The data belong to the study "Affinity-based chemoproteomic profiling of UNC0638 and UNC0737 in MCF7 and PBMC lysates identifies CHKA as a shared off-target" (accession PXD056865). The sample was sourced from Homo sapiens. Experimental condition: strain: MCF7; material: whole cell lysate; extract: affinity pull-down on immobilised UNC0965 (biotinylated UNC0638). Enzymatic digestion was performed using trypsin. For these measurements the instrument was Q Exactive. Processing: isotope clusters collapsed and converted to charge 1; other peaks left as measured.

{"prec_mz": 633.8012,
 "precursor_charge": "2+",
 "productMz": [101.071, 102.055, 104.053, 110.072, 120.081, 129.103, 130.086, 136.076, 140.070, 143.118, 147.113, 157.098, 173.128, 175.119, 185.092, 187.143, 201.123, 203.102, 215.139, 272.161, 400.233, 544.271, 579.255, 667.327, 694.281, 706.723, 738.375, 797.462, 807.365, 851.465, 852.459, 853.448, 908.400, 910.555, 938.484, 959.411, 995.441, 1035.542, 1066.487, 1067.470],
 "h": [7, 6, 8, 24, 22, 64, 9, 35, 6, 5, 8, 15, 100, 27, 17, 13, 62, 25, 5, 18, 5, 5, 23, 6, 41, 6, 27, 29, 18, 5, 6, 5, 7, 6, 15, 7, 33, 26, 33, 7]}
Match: SLASTLDCETAR [99%]
Chemical formula: C50H87N15O21S; Monoisotopic mass: 1265.5922 Da; Precursor mass error: -3.4 ppm; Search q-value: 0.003; Protein: Spindle and kinetochore-associated protein 3 (SKA3, Q8IX90); Location: 13-24; Taxon: Homo sapiens
Ions assigned:
102.055,immonium E
173.128,a2
175.119,y1
187.143,TL-28 internal
201.123,b2
215.139,TL internal
272.161,b3
579.255,y5
694.281,y6
807.365,y7
995.441,y9
1066.487,y10